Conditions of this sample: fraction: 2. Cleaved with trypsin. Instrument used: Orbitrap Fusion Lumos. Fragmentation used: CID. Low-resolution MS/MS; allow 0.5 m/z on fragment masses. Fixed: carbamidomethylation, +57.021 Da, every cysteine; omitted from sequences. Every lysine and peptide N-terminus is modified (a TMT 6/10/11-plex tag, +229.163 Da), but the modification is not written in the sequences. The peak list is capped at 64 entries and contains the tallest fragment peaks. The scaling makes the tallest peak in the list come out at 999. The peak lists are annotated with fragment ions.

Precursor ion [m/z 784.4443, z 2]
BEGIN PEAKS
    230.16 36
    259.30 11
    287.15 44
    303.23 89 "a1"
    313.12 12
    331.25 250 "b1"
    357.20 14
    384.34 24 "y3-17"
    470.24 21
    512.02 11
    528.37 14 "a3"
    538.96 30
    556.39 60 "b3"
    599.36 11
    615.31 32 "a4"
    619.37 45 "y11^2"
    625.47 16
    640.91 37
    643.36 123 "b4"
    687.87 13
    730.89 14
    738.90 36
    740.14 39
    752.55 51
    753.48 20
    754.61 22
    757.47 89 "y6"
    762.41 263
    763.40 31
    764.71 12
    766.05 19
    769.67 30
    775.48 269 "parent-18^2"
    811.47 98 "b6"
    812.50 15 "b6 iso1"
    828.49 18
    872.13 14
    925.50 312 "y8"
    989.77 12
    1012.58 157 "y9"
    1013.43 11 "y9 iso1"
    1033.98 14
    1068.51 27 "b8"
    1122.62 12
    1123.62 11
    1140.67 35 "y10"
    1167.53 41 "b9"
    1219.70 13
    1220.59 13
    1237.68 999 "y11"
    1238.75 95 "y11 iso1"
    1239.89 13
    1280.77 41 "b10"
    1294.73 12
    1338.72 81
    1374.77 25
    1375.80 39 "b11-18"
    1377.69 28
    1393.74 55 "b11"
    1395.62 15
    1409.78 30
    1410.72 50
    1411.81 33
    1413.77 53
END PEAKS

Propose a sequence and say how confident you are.
TPQSPAPCVLLR
How sure: 99%

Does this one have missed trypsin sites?
None.

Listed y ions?
y6, y8, y9, y10 and y11.